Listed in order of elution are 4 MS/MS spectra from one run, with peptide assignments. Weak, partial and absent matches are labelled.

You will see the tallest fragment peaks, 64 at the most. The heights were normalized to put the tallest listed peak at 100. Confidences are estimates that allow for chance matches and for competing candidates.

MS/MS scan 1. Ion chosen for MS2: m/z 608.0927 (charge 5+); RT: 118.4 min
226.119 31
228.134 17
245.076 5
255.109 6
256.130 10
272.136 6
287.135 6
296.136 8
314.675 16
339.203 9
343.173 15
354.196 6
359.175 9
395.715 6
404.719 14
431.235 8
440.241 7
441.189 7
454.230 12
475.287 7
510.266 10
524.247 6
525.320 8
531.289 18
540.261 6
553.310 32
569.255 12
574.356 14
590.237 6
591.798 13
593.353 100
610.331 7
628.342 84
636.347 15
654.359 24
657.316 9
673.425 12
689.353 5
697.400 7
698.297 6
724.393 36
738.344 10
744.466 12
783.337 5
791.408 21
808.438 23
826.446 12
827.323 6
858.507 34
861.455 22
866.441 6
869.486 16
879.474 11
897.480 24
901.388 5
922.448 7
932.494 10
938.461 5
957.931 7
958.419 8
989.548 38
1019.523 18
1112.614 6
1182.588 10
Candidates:
  DRAPLTATAPQLDDEEMYSAHMPAHLR [99%]
Modified residues: none | Elemental formula: C129H202N38O43S2 | Bond coverage: 15 of 26 | Taxon: Homo sapiens
Marked peaks:
226.119 31 internal PQ
228.134 17 n/a
245.076 5 internal DE
255.109 6 b2-NH3
256.130 10 n/a
272.136 6 b2
287.135 6 n/a
296.136 8 internal SAH
314.675 16 n/a
339.203 9 internal PQL
343.173 15 b3
354.196 6 b7-H2O^2
359.175 9 n/a
395.715 6 n/a
404.719 14 b8-H2O^2
431.235 8 y7^2
440.241 7 b9-H2O^2
441.189 7 n/a
454.230 12 internal PQLD
475.287 7 n/a
510.266 10 y9^2
524.247 6 n/a
525.320 8 a5
531.289 18 n/a
540.261 6 n/a
553.310 32 b5
569.255 12 internal PQLDD
574.356 14 n/a
590.237 6 n/a
591.798 13 y10^2
593.353 100 y5
610.331 7 n/a
628.342 84 n/a
636.347 15 b6-H2O
654.359 24 b6
657.316 9 y11^2
673.425 12 n/a
689.353 5 n/a
697.400 7 n/a
698.297 6 internal PQLDDE
724.393 36 y6
738.344 10 n/a
744.466 12 n/a
783.337 5 n/a
791.408 21 n/a
808.438 23 b8-H2O
826.446 12 b8
827.323 6 n/a
858.507 34 n/a
861.455 22 y7
866.441 6 n/a
869.486 16 a9
879.474 11 b9-H2O
897.480 24 b9
901.388 5 y15^2
922.448 7 y25^3
932.494 10 y8
938.461 5 n/a
957.931 7 y16^2
958.419 8 n/a
989.548 38 n/a
1019.523 18 y9
1112.614 6 n/a
1182.588 10 y10

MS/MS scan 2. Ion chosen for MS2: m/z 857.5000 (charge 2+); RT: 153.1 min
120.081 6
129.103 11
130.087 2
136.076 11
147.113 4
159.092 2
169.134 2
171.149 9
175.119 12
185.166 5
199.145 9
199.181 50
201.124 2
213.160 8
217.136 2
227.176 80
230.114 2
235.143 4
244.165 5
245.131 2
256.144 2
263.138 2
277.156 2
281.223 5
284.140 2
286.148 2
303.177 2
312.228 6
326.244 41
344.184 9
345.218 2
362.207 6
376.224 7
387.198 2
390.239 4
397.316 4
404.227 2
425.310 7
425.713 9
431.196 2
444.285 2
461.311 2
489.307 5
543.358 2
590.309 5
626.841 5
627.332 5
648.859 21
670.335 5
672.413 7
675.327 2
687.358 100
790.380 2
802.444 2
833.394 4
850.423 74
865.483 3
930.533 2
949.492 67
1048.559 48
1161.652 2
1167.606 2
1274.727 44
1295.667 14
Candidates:
  (+42.01)-ALGRLLVVYPWTQR [99%]
Modified residues: acetylation on the N-terminus | Elemental formula: C81H128N22O19 | Bond coverage: 10 of 13
Marked peaks:
120.081 6 n/a
129.103 11 n/a
130.087 2 n/a
136.076 11 imm. Y
147.113 4 n/a
159.092 2 imm. W
169.134 2 n/a
171.149 9 n/a
175.119 12 y1
185.166 5 internal LV-CO
199.145 9 a2
199.181 50 internal LL-CO
201.124 2 n/a
213.160 8 internal LV
217.136 2 n/a
227.176 80 internal LL
230.114 2 internal TQ
235.143 4 internal VY-CO
244.165 5 n/a
245.131 2 n/a
256.144 2 internal PW-CO
263.138 2 internal VY
277.156 2 n/a
281.223 5 n/a
284.140 2 internal PW
286.148 2 y2-NH3
303.177 2 y2
312.228 6 internal LVV
326.244 41 internal LLV
344.184 9 n/a
345.218 2 n/a
362.207 6 internal VVY
376.224 7 n/a
387.198 2 y3-NH3
390.239 4 n/a
397.316 4 n/a
404.227 2 y3
425.310 7 internal LLVV
425.713 9 n/a
431.196 2 n/a
444.285 2 n/a
461.311 2 n/a
489.307 5 n/a
543.358 2 n/a
590.309 5 y4
626.841 5 n/a
627.332 5 n/a
648.859 21 n/a
670.335 5 y5-NH3
672.413 7 n/a
675.327 2 n/a
687.358 100 y5
790.380 2 n/a
802.444 2 n/a
833.394 4 y6-NH3
850.423 74 y6
865.483 3 n/a
930.533 2 n/a
949.492 67 y7
1048.559 48 y8
1161.652 2 y9
1167.606 2 n/a
1274.727 44 y10
1295.667 14 n/a

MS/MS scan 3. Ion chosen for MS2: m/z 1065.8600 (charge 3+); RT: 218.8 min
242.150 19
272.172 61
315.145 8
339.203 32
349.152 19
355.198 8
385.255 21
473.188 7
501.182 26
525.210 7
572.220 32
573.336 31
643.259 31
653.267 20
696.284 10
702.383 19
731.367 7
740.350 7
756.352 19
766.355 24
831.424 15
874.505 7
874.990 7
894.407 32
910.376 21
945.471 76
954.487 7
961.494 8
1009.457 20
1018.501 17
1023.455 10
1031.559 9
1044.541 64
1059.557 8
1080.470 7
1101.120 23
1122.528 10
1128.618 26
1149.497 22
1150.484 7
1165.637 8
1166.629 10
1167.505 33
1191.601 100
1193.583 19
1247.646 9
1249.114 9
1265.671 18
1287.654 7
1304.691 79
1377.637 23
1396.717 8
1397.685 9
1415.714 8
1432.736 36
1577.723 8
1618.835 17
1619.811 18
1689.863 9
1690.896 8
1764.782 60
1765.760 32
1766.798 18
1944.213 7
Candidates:
  GAHSDGQLQEGSPIQAWQLFVNEESTIPR selected as M+1 [85%]
  GAHSDGQLQEGSPIQ(+0.98)AWQLFVNEESTIPR [5%]
Modified residues: none | Elemental formula: C139H212N40O47 | Bond coverage: 20 of 28 | Taxon: Homo sapiens
Marked peaks under the best match:
242.150 19 internal QL
272.172 61 y2
315.145 8 internal WQ
339.203 32 internal PIQ
349.152 19 n/a
355.198 8 internal GSPI
385.255 21 y3
473.188 7 n/a
501.182 26 n/a
525.210 7 b6
572.220 32 n/a
573.336 31 y5
643.259 31 n/a
653.267 20 b7
696.284 10 n/a
702.383 19 y6
731.367 7 n/a
740.350 7 n/a
756.352 19 n/a
766.355 24 b8
831.424 15 y7
874.505 7 n/a
874.990 7 n/a
894.407 32 b9
910.376 21 n/a
945.471 76 y8
954.487 7 n/a
961.494 8 n/a
1009.457 20 n/a
1018.501 17 n/a
1023.455 10 b10
1031.559 9 n/a
1044.541 64 y9
1059.557 8 n/a
1080.470 7 b11
1101.120 23 n/a
1122.528 10 n/a
1128.618 26 n/a
1149.497 22 b12-H2O
1150.484 7 b12-NH3
1165.637 8 n/a
1166.629 10 n/a
1167.505 33 b12
1191.601 100 y10
1193.583 19 n/a
1247.646 9 n/a
1249.114 9 n/a
1265.671 18 n/a
1287.654 7 y11-NH3
1304.691 79 y11
1377.637 23 b14
1396.717 8 n/a
1397.685 9 n/a
1415.714 8 y12-NH3
1432.736 36 y12
1577.723 8 n/a
1618.835 17 y13
1619.811 18 n/a
1689.863 9 y14
1690.896 8 n/a
1764.782 60 n/a
1765.760 32 n/a
1766.798 18 n/a
1944.213 7 n/a

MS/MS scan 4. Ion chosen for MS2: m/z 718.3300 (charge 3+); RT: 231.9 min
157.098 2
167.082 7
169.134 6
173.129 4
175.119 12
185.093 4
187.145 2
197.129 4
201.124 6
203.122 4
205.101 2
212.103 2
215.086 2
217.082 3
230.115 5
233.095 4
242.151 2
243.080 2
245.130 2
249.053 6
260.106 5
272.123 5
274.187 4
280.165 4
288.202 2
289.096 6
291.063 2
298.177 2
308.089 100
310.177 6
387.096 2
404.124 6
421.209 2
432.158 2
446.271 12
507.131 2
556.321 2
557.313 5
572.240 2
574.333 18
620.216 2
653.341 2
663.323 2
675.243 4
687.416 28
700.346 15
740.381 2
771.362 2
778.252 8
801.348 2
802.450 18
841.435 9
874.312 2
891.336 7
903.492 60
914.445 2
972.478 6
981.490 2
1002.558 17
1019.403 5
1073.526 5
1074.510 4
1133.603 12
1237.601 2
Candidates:
  DVC(+57.02)QDC(+57.02)IQMVTDIQTAVR selected as M+1 [75%]
  DVC(+57.02)QDC(+57.02)IQ(+0.98)MVTDIQTAVR [15%]
Taxon: Homo sapiens
Marked peaks under the best match:
157.098 2 n/a
167.082 7 n/a
169.134 6 n/a
173.129 4 internal VT-CO
175.119 12 y1
185.093 4 n/a
187.145 2 n/a
197.129 4 n/a
201.124 6 internal VT
203.122 4 n/a
205.101 2 n/a
212.103 2 internal QT-H2O
215.086 2 n/a
217.082 3 internal TD
230.115 5 internal QT
233.095 4 n/a
242.151 2 internal IQ
243.080 2 n/a
245.130 2 n/a
249.053 6 n/a
260.106 5 internal VC(+57.02)
272.123 5 n/a
274.187 4 y2
280.165 4 n/a
288.202 2 n/a
289.096 6 internal C(+57.02)Q
291.063 2 n/a
298.177 2 n/a
308.089 100 n/a
310.177 6 n/a
387.096 2 n/a
404.124 6 internal C(+57.02)QD
421.209 2 n/a
432.158 2 n/a
446.271 12 y4
507.131 2 n/a
556.321 2 y5-H2O
557.313 5 y5-NH3
572.240 2 n/a
574.333 18 y5
620.216 2 n/a
653.341 2 n/a
663.323 2 n/a
675.243 4 n/a
687.416 28 y6
700.346 15 n/a
740.381 2 n/a
771.362 2 n/a
778.252 8 b6
801.348 2 n/a
802.450 18 y7
841.435 9 n/a
874.312 2 b7-NH3
891.336 7 b7
903.492 60 y8
914.445 2 n/a
972.478 6 n/a
981.490 2 n/a
1002.558 17 y9
1019.403 5 b8
1073.526 5 n/a
1074.510 4 n/a
1133.603 12 y10
1237.601 2 n/a

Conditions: The sample under study is from Homo sapiens. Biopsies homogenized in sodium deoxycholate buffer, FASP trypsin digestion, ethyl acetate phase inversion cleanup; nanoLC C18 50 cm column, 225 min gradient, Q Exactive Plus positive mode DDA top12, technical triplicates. Conditions of this sample: material: colon mucosa biopsy (sigmoid); clinical group: ulcerative colitis (non-inflamed tissue); method: nanoLC C18, Q Exactive Plus, positive DDA, label-free. The fragmentation method was HCD.